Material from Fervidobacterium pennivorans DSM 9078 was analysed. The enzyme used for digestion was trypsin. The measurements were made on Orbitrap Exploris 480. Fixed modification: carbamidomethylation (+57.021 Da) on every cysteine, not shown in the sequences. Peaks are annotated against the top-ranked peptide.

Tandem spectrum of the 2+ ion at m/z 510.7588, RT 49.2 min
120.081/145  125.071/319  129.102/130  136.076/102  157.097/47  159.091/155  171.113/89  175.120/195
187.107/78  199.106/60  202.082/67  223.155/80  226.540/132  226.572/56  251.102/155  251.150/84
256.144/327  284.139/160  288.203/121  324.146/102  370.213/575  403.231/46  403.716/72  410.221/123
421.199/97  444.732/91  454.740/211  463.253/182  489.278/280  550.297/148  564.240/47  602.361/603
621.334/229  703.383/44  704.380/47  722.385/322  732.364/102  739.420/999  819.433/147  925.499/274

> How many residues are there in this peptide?
The peptide is 10 residues long.

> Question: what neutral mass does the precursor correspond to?
1019.503 Da, which is the difference m/z − 1.00728 multiplied by 2.

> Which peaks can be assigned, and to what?
722.385: y6, 621.334: y5, 550.297: y4, 819.433: y7, 120.081: immonium F, 410.221: y7 2+, 288.203: y2, 444.732: y8-H2O 2+, 202.082: b3, 403.231: y3

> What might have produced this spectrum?
GGSPTAFDRL
Match probability: 0.99

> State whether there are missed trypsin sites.
The peptide has 1, after R9.